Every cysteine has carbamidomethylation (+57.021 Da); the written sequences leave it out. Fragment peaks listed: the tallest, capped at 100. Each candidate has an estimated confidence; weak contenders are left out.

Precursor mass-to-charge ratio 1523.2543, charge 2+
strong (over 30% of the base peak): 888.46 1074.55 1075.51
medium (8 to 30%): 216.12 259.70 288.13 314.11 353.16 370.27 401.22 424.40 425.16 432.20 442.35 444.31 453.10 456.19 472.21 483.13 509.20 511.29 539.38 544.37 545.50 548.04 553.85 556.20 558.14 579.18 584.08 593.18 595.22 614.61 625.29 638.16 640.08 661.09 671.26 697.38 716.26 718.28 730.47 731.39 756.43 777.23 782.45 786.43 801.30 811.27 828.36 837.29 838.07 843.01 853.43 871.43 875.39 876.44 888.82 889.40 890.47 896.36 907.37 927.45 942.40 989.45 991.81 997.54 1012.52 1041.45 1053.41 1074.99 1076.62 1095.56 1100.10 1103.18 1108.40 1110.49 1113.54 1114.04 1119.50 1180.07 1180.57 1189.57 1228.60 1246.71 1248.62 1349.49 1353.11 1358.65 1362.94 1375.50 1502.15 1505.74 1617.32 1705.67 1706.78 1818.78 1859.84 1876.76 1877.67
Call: VILNTNDTWLGLSNEEGDADGTSIELLR (high)
Calculated monoisotopic mass: 3044.4938 Da
Precursor mass error: +0.1 ppm
Matched intensity: 22%
Cleavages seen: 11 of 27
From protein: Multicopper oxidase, type 2 (Tery_5023, Q10UY9)
Protein positions: 725-752
Order taken from the database: V1-T8, W9-G11, S13-E15, A19-D20, G21-T22, S23-E25, L27-R28
Assigned peaks:
* 288.13 = y2 +LR
* 401.22 = y3 +L
* 730.47 = y6 +SIE
* 888.46 = y8 +GT
* 1074.55 = y10 +AD
* 1189.57 = y11 +D
* 1246.71 = y12 +G
* 1375.50 = y13 +E
* 1705.67 = y16 +SNE
* 1818.78 = y17 +L
* 871.43 = b8
* 1228.60 = y12-18
* 1358.65 = y13-17
* 853.43 = b8-18
* 1706.78 = y16 isotope

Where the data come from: Taxon: Trichodesmium erythraeum IMS101. Recorded for this sample: strain: IMS101. The peptides result from digestion with trypsin. Data acquired on Orbitrap Fusion. Fragments were measured at unit resolution, so match them within 0.5 m/z.